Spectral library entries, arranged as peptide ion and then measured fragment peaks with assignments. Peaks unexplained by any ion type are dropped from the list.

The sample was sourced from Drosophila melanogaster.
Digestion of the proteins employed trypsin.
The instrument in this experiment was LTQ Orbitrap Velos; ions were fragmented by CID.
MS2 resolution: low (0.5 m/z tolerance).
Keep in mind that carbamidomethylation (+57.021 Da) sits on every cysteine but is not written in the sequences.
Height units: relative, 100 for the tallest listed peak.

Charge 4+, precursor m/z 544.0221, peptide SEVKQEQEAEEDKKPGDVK
m/z:189.1; I:4; id:a2
m/z:217.1; I:7; id:b2
m/z:246.2; I:15; id:y2
m/z:508.6; I:15; id:y9^2
m/z:608.5; I:18; id:y11^2
m/z:620.2; I:28; id:y16^3
m/z:643.5; I:59; id:y6
m/z:647.2; I:21; id:y17-H2O^3
m/z:653.1; I:100; id:y17^3
m/z:663.9; I:9; id:y12-H2O^2
m/z:672.7; I:14; id:y12^2
m/z:701.5; I:4; id:b6
m/z:856.5; I:22; id:y15-H2O^2
m/z:865.6; I:4; id:y15^2
ID confidence: almost certain, 99%

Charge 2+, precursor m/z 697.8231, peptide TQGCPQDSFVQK
m/z:230.1; I:8; id:b2
m/z:287.2; I:3; id:b3
m/z:374.3; I:5; id:y3
m/z:419.3; I:4; id:a4
m/z:430.2; I:5; id:b4-NH3
m/z:447.1; I:13; id:b4
m/z:521.3; I:7; id:y4
m/z:608.2; I:22; id:y5
m/z:723.5; I:9; id:y6
m/z:851.5; I:4; id:y7
m/z:948.4; I:100; id:y8
m/z:949.4; I:48; id:y8 isotope
m/z:1102.3; I:3; id:b10-H2O
m/z:1103.3; I:4; id:b10-NH3
m/z:1108.5; I:8; id:y9
m/z:1120.3; I:6; id:b10
m/z:1148.5; I:5; id:y10-NH3
m/z:1165.4; I:43; id:y10
m/z:1166.5; I:27; id:y10 isotope
m/z:1248.3; I:4; id:b11
ID confidence: almost certain, 99%

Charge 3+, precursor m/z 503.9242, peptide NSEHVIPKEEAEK
m/z:347.3; I:14; id:y3
m/z:415.7; I:92; id:y7^2
m/z:458.2; I:10; id:y4-H2O
m/z:466.1; I:67; id:y12^3
m/z:472.5; I:37; id:y8^2
m/z:550.2; I:17; id:b5-NH3
m/z:567.2; I:23; id:b5
m/z:582.3; I:10; id:b10^2
m/z:587.3; I:9; id:y5-H2O
m/z:590.5; I:80; id:y10^2
m/z:605.2; I:44; id:y5
m/z:606.2; I:16; id:y5 isotope
m/z:654.9; I:100; id:y11^2
m/z:680.3; I:50; id:b6
m/z:681.4; I:15; id:b6 isotope
m/z:698.5; I:65; id:y12^2
m/z:733.3; I:10; id:y6
m/z:830.4; I:52; id:y7
m/z:831.4; I:14; id:y7 isotope
m/z:943.4; I:10; id:y8
ID confidence: almost certain, 99%

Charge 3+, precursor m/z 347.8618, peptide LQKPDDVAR
m/z:175.2; I:6; id:y1
m/z:242.2; I:12; id:b2
m/z:246.2; I:18; id:y2
m/z:392.0; I:16; id:y7-H2O^2 or y7-NH3^2
m/z:400.9; I:100; id:y7^2
m/z:464.9; I:34; id:y8^2
m/z:672.3; I:18; id:y6
m/z:673.3; I:5; id:y6 isotope
ID confidence: almost certain, 99%